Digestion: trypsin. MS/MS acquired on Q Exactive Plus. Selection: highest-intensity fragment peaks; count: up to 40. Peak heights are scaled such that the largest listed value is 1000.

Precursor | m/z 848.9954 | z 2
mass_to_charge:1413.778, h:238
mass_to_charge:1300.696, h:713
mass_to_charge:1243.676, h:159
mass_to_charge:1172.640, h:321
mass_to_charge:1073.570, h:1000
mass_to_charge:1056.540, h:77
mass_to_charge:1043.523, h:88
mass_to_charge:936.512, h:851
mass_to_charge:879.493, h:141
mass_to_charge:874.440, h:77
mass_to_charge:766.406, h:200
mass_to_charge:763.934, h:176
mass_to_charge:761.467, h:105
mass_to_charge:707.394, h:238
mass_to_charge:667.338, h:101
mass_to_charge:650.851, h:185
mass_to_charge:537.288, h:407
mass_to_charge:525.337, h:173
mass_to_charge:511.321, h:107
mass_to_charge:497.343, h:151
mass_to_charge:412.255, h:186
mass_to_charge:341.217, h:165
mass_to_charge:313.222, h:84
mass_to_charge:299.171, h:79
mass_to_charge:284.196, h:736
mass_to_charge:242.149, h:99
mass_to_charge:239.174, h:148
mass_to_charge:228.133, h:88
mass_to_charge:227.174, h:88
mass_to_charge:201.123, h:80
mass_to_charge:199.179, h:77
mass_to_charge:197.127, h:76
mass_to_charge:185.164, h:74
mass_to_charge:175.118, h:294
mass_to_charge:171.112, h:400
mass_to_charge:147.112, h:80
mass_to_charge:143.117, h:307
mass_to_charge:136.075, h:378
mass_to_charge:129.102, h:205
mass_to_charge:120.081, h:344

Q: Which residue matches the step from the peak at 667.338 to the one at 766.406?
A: A difference of 99.068 is observed; it matches valine (V), residue mass 99.068.

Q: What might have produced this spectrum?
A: GILLGAVHGIVESLYR
ID confidence: 0.99
Also possible: none

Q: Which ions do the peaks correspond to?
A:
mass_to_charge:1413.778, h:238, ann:y13
mass_to_charge:1300.696, h:713, ann:y12
mass_to_charge:1243.676, h:159, ann:y11
mass_to_charge:1172.640, h:321, ann:y10
mass_to_charge:1073.570, h:1000, ann:y9
mass_to_charge:1056.540, h:77, ann:y9-NH3
mass_to_charge:1043.523, h:88, ann:n/a
mass_to_charge:936.512, h:851, ann:y8
mass_to_charge:879.493, h:141, ann:y7
mass_to_charge:874.440, h:77, ann:n/a
mass_to_charge:766.406, h:200, ann:y6
mass_to_charge:763.934, h:176, ann:y14++
mass_to_charge:761.467, h:105, ann:b8
mass_to_charge:707.394, h:238, ann:y13++
mass_to_charge:667.338, h:101, ann:y5
mass_to_charge:650.851, h:185, ann:y12++
mass_to_charge:537.288, h:407, ann:y9++
mass_to_charge:525.337, h:173, ann:b6
mass_to_charge:511.321, h:107, ann:n/a
mass_to_charge:497.343, h:151, ann:a6
mass_to_charge:412.255, h:186, ann:n/a
mass_to_charge:341.217, h:165, ann:internal LGAV
mass_to_charge:313.222, h:84, ann:n/a
mass_to_charge:299.171, h:79, ann:n/a
mass_to_charge:284.196, h:736, ann:b3
mass_to_charge:242.149, h:99, ann:internal LGA
mass_to_charge:239.174, h:148, ann:n/a
mass_to_charge:228.133, h:88, ann:internal GAV
mass_to_charge:227.174, h:88, ann:internal IL
mass_to_charge:201.123, h:80, ann:internal SL
mass_to_charge:199.179, h:77, ann:internal IL-CO
mass_to_charge:197.127, h:76, ann:n/a
mass_to_charge:185.164, h:74, ann:n/a
mass_to_charge:175.118, h:294, ann:y1
mass_to_charge:171.112, h:400, ann:b2
mass_to_charge:147.112, h:80, ann:n/a
mass_to_charge:143.117, h:307, ann:a2
mass_to_charge:136.075, h:378, ann:Imm-Y
mass_to_charge:129.102, h:205, ann:n/a
mass_to_charge:120.081, h:344, ann:n/a